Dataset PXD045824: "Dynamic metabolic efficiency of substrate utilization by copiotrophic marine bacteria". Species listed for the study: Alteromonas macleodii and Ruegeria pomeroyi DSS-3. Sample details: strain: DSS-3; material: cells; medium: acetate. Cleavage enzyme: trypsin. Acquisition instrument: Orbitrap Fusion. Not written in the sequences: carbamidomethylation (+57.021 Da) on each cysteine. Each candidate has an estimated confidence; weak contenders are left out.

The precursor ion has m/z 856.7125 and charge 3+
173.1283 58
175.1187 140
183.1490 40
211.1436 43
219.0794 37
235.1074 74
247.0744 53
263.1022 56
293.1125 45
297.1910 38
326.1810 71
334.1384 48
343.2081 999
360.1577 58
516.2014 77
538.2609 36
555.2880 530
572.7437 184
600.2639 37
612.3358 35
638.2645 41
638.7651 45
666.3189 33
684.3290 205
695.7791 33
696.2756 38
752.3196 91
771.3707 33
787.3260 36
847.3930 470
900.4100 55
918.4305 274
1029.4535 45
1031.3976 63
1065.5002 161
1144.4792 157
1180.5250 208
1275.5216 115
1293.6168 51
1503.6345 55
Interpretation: LPAKDDMEEDMLDFAYEPDPAR
Confidence: 99%
Modified residues: none | Monoisotopic mass: 2567.1196 Da | Intensity explained: 92% | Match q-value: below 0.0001 | Protein match: Iron-sulfur cluster-binding protein (SPO1348, Q5LTR5) | Position in protein: 61-82 | Taxon: Ruegeria pomeroyi | Precursor neutral mass: 2567.116 Da | Stretches of unproven order: L1-P2, A3-M7, P18-D19, P20-A21
Identified fragments: 175.12 [y1], 183.15 [a2], 211.14 [b2], 219.08 [int(DM-CO)], 235.11 [int(AY)], 247.07 [int(DM)], 263.10 [int(DF)], 293.11 [int(YE)], 297.19 [int(PAK)], 326.18 [y3-NH3], 334.14 [int(DFA)], 343.21 [y3], 360.16 [int(DML)], 538.26 [y5-NH3], 555.29 [y5], 572.74 [b10²⁺], 638.26 [b11²⁺], 638.77 [b11²⁺ M+1], 666.32 [y6-H2O], 684.33 [y6], 752.32 [b13²⁺], 771.37 [b7], 847.39 [y7], 900.41 [b8], 918.43 [y8], 1029.45 [b9], 1065.50 [y9], 1144.48 [b10], 1180.53 [y10], 1275.52 [b11], 1293.62 [y11], 1503.63 [b13]